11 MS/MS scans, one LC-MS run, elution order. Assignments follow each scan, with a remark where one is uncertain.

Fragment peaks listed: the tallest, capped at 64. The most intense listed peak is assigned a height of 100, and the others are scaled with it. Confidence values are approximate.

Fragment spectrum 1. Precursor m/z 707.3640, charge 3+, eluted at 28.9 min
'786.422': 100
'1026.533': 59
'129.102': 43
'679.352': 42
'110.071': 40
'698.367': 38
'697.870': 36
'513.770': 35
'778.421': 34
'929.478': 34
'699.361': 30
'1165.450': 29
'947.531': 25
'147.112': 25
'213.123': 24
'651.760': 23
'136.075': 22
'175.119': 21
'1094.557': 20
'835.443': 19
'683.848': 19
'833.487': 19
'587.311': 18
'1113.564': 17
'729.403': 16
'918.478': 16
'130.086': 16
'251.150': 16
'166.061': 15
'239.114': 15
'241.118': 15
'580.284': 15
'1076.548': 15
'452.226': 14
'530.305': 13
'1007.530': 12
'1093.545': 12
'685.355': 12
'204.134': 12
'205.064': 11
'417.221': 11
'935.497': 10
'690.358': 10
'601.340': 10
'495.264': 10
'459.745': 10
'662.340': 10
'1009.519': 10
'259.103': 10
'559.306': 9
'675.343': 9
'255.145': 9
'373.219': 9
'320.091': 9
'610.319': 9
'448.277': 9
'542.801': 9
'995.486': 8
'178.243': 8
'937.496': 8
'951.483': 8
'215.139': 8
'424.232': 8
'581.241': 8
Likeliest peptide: AGSHVQVVGTASPE(me)GGAALNQR 90%
Calculated monoisotopic mass: 2119.0770 Da
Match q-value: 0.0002
Assignments: y8 786.422, y10 1026.533, b7 679.352, immonium H 110.071, y10(2+) 513.770, b8 778.421, y9 929.478, PE(me)-CO internal 213.123, y1 175.119, b12 1094.557, b9 835.443, y11 1113.564, y7 729.403, b10-H2O 918.478, PE(me) internal 241.118, b6 580.284, b12-H2O 1076.548, b5 452.226, y4 530.305, b11 1007.530, y3 417.221, y5 601.340, b11-H2O(2+) 495.264, b10-H2O(2+) 459.745, a5 424.232

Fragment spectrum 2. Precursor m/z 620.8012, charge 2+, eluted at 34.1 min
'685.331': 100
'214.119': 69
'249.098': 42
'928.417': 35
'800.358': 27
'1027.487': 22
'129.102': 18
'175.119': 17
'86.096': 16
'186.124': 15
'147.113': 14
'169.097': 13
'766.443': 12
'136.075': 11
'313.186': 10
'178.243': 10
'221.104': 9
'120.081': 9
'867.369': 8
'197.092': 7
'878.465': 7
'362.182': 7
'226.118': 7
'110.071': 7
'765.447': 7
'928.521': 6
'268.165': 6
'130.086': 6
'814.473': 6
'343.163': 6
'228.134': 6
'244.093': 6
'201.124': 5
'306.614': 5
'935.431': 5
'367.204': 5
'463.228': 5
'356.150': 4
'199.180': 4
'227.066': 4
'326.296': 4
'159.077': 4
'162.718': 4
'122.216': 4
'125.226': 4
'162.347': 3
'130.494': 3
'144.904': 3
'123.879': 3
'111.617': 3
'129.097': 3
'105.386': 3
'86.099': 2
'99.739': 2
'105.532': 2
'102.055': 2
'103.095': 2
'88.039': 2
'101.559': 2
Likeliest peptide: VNVQDP(ox)YSFR 70%; something unlisted 30%
Assignments: y5 685.331, b2 214.119, y7 928.417, y6 800.358, y8 1027.487, y1 175.119, a2 186.124, immonium Y 136.075, b3 313.186, immonium F 120.081, b2-NH3 197.092, VQD internal 343.163, VQ internal 228.134, QD internal 244.093, immonium D 88.039

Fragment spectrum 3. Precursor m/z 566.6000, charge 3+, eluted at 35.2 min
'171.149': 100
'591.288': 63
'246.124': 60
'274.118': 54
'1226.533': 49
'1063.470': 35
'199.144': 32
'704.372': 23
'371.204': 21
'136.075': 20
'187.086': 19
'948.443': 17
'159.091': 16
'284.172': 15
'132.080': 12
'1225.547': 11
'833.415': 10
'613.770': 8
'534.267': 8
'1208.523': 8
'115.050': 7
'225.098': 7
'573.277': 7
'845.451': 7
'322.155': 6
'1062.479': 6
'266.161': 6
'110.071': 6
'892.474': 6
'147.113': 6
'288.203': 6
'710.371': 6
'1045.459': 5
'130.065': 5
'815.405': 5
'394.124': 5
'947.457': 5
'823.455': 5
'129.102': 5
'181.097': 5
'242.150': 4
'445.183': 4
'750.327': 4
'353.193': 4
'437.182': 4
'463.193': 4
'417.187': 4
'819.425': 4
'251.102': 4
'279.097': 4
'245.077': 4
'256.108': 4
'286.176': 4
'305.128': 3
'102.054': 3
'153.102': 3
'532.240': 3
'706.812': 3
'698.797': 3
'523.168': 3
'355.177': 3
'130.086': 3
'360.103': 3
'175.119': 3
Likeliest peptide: VVSWYDN(deam)EIGYSHK 98%
Calculated monoisotopic mass: 1696.7733 Da
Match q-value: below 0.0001
Assignments: a2 171.149, y5 591.288, SW-CO internal 246.124, SW internal 274.118, y10 1226.533, y9 1063.470, b2 199.144, y6 704.372, y3 371.204, immonium Y 136.075, y8 948.443, immonium W 159.091, y2 284.172, y7 833.415, y10(2+) 613.770, y4 534.267, y10-H2O 1208.523, SH internal 225.098, y5-H2O 573.277, y2-H2O 266.161, immonium H 110.071, y1 147.113, y9-H2O 1045.459, y7-H2O 815.405, YDN(deam) internal 394.124, y1-H2O 129.102, GYSH internal 445.183, y12(2+) 750.327, y3-H2O 353.193, SWY internal 437.182, YS internal 251.102, YD internal 279.097, N(deam)E internal 245.077, SW-H2O internal 256.108, b3 286.176, immonium E 102.054, y9(2+) 532.240, y11(2+) 706.812, YDN(deam)E internal 523.168, y1-NH3 130.086, DN(deam)E internal 360.103

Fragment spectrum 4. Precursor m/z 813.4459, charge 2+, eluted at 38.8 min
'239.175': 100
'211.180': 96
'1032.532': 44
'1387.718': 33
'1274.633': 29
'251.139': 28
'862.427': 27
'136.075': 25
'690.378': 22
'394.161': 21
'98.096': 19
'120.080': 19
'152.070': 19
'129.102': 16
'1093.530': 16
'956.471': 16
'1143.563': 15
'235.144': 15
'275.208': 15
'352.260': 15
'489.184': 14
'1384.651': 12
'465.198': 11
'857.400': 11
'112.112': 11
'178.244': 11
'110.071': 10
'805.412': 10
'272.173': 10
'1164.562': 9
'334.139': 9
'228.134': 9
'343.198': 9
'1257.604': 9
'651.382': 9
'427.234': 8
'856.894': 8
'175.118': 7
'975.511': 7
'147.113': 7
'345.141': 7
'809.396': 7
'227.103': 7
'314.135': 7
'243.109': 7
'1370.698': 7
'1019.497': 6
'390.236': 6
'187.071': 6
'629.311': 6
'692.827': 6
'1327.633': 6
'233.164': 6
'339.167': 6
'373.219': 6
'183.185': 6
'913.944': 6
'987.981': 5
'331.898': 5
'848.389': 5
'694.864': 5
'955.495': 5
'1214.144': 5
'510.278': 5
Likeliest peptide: (+26)-IVINQGLGDATQDKK 85%; something unlisted 15%
Calculated monoisotopic mass: 1624.8784 Da
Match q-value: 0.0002
Assignments: b2 239.175, a2 211.180, y10 1032.532, y13 1387.718, y12 1274.633, y8 862.427, y6 690.378, y1-H2O 129.102, y11-NH3 1143.563, y2 275.208, b3 352.260, a1 112.112, y7 805.412, IN internal 228.134, y12-NH3 1257.604, b6 651.382, y9 975.511, y1 147.113, TQD internal 345.141, NQ internal 243.109, y13-NH3 1370.698, y3 390.236, DA internal 187.071, y12-NH3(2+) 629.311

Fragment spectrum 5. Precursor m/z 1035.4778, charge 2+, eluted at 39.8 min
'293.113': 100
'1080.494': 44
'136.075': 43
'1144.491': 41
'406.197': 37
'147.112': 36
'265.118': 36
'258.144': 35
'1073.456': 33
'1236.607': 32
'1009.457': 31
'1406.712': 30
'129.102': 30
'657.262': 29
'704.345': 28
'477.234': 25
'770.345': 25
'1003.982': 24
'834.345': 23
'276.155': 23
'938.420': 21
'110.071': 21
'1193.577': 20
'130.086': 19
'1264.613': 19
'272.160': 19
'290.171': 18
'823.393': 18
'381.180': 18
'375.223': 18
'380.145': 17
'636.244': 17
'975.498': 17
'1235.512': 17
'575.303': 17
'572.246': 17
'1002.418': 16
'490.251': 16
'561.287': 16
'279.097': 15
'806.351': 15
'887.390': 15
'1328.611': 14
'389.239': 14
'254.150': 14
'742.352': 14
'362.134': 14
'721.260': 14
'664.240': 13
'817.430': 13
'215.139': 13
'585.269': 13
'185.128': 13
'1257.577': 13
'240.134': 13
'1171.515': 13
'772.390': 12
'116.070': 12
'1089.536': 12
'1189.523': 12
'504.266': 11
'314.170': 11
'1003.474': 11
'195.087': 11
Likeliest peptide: YDTM(ox)HGIFNGTIEADVE(me)K 55%; YDTM(ox)HGIFNGTIE(me)ADVEK 20%; YDTM(ox)HGIFNGTIEAD(me)VEK 10%
Localization is not certain.
Assignments (top candidate): immonium Y 136.075, y1 147.112, y11 1236.607, y13 1406.712, y1-H2O 129.102, b6-CH4SO 657.262, y6 704.345, b7-CH4SO 770.345, p-CH4SO(2+) 13C 1003.982, b7 834.345, immonium H 110.071, y1-NH3 130.086, y2-H2O 272.160, y2 290.171, b3 380.145, a5 636.244, y9 975.498, b11-H2O 1235.512, y5 575.303, b2 279.097, a7 806.351, y3 389.239, b3-H2O 362.134, b6 721.260, b5 664.240, y7 817.430, y14(2+) 772.390, y10 1089.536, b11-CH4SO 1189.523, y4 504.266, IEA internal 314.170, p-CH4SO(2+) 1003.474

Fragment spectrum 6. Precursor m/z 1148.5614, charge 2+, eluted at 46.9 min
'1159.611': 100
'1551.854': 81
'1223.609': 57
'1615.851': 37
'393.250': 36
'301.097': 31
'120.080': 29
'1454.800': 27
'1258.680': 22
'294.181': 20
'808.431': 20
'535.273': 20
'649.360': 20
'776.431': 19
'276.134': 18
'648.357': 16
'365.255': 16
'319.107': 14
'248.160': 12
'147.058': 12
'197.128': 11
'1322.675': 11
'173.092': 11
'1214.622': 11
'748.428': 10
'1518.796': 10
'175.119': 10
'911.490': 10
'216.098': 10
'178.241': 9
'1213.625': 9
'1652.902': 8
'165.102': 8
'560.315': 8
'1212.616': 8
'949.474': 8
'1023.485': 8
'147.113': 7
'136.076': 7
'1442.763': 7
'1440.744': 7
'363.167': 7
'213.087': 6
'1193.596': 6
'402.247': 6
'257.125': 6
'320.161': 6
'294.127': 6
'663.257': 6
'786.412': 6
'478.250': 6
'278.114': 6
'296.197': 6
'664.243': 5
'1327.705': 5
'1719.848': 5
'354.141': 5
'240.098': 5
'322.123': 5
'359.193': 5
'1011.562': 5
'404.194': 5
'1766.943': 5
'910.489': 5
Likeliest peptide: (carb)-GSMFNTPPVVPIYTAM(ox)ENLR 35%; something unlisted 65%
Assignments: y10-CH4SO 1159.611, y14-CH4SO 1551.854, y10 1223.609, y14 1615.851, PPVV internal 393.250, b3-H2O 301.097, immonium F 120.080, y13-CH4SO 1454.800, y11-CH4SO 1258.680, PPV internal 294.181, y14(2+) 808.431, y14-CH4SO(2+) 776.431, b3 319.107, y11 1322.675, y13 1518.796, y1 175.119, y15-CH4SO 1652.902, y8-CH4SO 949.474, immonium Y 136.076, FNT internal 363.167, y3 402.247, b6-H2O 663.257, y7-CH4SO 786.412, PVV internal 296.197, b6-NH3 664.243, y16-CH4SO 1766.943

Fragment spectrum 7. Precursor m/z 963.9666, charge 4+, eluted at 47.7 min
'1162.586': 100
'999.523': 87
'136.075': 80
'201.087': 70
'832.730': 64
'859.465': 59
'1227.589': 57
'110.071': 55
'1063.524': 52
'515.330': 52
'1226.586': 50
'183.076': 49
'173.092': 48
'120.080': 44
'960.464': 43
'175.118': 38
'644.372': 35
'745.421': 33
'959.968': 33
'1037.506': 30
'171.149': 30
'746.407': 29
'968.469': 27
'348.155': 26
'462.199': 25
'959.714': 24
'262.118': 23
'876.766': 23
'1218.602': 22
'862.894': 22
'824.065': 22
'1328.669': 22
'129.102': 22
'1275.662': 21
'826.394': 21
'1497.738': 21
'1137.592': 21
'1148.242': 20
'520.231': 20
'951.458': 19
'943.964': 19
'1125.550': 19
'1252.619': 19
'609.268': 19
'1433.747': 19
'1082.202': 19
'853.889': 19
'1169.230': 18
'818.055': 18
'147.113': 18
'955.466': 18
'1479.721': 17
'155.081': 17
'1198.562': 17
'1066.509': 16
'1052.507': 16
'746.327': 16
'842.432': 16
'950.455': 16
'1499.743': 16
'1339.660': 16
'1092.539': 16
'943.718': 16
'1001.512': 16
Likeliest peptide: unassigned

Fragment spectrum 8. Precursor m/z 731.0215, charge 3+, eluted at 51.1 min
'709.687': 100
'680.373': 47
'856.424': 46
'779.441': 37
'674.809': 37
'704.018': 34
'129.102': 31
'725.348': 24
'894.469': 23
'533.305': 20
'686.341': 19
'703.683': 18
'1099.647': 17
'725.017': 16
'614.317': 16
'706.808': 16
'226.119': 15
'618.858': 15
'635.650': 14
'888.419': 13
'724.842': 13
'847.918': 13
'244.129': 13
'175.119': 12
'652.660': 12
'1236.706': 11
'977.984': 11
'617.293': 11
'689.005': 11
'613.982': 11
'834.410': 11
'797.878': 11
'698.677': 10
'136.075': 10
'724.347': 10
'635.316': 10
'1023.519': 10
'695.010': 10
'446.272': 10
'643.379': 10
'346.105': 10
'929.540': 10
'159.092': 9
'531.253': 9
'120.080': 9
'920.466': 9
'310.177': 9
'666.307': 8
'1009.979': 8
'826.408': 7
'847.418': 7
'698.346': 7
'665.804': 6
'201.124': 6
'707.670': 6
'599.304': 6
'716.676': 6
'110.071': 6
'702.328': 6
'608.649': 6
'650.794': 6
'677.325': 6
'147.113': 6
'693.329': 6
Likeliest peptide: ATDKPFLM(ox)PIEDVFSITGR plus a potassium ion in place of a proton (+37.956 Da), site not determined 85%; something unlisted 15%
Assignments: p-CH4SO(3+) 709.687, y6 680.373, y15-CH4SO(2+) 856.424, y7 779.441, p-NH3(3+) 725.348, y8 894.469, y5 533.305, p-H2O(3+) 725.017, b12(2+) 706.808, y16(3+) 13C 635.650, y15(2+) 888.419, y1 175.119, y17-CH4SO(2+) 977.984, y16(3+) 635.316, y4 446.272, immonium F 120.080, y17(2+) 1009.979

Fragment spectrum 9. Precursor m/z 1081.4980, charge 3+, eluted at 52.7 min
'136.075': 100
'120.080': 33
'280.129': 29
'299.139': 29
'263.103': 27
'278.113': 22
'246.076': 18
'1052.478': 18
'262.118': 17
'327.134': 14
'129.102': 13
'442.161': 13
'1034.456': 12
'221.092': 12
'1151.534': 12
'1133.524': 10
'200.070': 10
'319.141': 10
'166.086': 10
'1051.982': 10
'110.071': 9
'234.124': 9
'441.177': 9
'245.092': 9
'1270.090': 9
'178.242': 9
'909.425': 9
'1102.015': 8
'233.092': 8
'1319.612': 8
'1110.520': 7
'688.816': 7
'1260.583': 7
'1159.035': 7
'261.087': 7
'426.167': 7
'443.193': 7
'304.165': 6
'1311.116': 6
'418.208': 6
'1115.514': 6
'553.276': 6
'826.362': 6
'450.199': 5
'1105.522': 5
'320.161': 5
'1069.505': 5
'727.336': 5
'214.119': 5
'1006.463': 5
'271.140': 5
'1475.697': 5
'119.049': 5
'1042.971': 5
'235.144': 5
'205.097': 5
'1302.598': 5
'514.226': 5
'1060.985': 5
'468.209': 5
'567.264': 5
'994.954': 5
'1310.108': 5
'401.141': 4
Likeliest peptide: (ac)-EDKADKDAHVWGVNLDGNNVNFGVYYNF 35%; something unlisted 65%
Assignments: immonium Y 136.075, immonium F 120.080, y2 280.129, YY-CO internal 299.139, y2-NH3 263.103, YN internal 278.113, b19-H2O(2+) 13C 1052.478, y2-H2O 262.118, YY internal 327.134, b9-H2O 1034.456, b10 1151.534, b10-H2O 1133.524, NFG internal 319.141, y1 166.086, b19-H2O(2+) 1051.982, immonium H 110.071, YYN internal 441.177, b20-NH3(2+) 1102.015, b11-H2O 1319.612, b20(2+) 1110.520, b12-H2O(2+) 688.816, b23-H2O(2+) 1260.583, b21-NH3(2+) 1159.035, y3-NH3 426.167, y3 443.193, FGV internal 304.165, VNFG internal 418.208, b7-H2O 826.362, GVY internal 320.161, VN internal 214.119, GVN internal 271.140, b13-H2O 1475.697, FG internal 205.097, b19(2+) 1060.985, b4-H2O 468.209, b10-H2O(2+) 567.264, b18-H2O(2+) 994.954, b24-H2O(2+) 1310.108, DGNN internal 401.141

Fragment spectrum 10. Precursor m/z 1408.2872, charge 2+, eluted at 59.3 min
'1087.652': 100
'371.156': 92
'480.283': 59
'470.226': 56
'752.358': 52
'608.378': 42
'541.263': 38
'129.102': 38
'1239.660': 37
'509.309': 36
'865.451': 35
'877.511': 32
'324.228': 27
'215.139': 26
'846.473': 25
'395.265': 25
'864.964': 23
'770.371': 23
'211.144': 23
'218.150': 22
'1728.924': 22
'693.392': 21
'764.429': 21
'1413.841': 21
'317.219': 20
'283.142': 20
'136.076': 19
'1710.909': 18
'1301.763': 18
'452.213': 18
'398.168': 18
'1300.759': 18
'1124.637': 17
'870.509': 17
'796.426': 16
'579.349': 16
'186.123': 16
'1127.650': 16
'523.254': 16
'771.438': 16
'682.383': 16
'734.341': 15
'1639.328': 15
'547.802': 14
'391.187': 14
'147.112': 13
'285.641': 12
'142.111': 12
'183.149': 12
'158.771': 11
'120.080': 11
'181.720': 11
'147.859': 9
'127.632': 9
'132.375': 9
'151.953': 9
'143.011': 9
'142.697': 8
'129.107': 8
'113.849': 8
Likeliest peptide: (ac)-GGVDVAQTLKLDYINVPILANVYVAK 85%; something unlisted 15%
Calculated monoisotopic mass: 2814.5531 Da
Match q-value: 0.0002
Assignments: y10 1087.652, b4 371.156, y4 480.283, b5 470.226, b8-H2O 752.358, PILANV internal 608.378, b6 541.263, y1-H2O 129.102, b12 1239.660, PILAN internal 509.309, b9-H2O 865.451, y8 877.511, PIL internal 324.228, TL internal 215.139, y15(2+) 846.473, PILA internal 395.265, b16(2+) 864.964, b8 770.371, PI internal 211.144, y2 218.150, b16 1728.924, y6 693.392, y7 764.429, y13 1413.841, y3 317.219, immonium Y 136.076, b16-H2O 1710.909, y12 13C 1301.763, b5-H2O 452.213, y12 1300.759, b11 1124.637, y5 579.349, b6-H2O 523.254, y1 147.112, PI-CO internal 183.149

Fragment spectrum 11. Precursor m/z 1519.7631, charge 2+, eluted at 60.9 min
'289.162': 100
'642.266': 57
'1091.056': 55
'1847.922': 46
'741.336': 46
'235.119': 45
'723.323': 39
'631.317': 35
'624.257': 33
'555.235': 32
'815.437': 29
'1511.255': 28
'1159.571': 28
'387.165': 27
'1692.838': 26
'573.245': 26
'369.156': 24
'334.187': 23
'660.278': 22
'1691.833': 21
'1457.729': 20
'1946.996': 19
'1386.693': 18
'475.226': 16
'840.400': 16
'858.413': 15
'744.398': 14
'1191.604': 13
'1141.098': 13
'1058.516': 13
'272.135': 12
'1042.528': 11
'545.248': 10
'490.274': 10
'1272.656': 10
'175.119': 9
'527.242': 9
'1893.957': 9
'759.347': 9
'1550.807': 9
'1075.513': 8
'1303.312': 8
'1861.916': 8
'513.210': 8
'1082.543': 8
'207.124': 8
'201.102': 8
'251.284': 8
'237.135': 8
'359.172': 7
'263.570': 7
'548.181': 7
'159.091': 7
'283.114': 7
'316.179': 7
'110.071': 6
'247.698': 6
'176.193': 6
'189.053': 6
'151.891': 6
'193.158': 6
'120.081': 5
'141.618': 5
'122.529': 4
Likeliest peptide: (ac)-WGTWSVVPHVGVSFANLTNEAIGVADNR 90%
Calculated monoisotopic mass: 3037.5046 Da
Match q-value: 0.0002
Assignments: y2 289.162, b5-H2O 642.266, y21(2+) 1091.056, y18 1847.922, b6-H2O 741.336, PH internal 235.119, y6 631.317, b4-H2O 555.235, y8 815.437, p-NH3(2+) 1511.255, y11 1159.571, b3 387.165, y16 13C 1692.838, b4 573.245, b3-H2O 369.156, VPH internal 334.187, b5 660.278, y16 1691.833, y14 1457.729, y19 1946.996, y13 1386.693, y4 475.226, b7-H2O 840.400, b7 858.413, y7 744.398, b10 1191.604, y10 1058.516, y2-NH3 272.135, y20(2+) 1042.528, a4 545.248, PHVGV internal 490.274, y12 1272.656, y1 175.119, b6 759.347, y21-NH3(2+) 1082.543, PH-CO internal 207.124, a1 201.102, HV internal 237.135, a3 359.172, immonium W 159.091, immonium H 110.071, immonium F 120.081

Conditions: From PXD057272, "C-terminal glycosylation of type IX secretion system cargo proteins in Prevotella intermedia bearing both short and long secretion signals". Taxonomy: Prevotella intermedia ATCC 25611 = DSM 20706. Anaerobic culture 24 h; membrane, vesicle and culture fluid fractions; partial TFMS deglycosylation; SDS-PAGE into 12 gel segments, in-gel trypsin digestion; nanoLC-MS/MS on Orbitrap Fusion Lumos with FAIMS (-25/-45 V), HCD and targeted CID. Experimental condition: strain: ATCC 25611; medium: brain-heart infusion and tryptic soy broth with hemin, vitamin K and cysteine; time: 24 h growth. The sample was digested using trypsin. Which instrument? Orbitrap Fusion Lumos.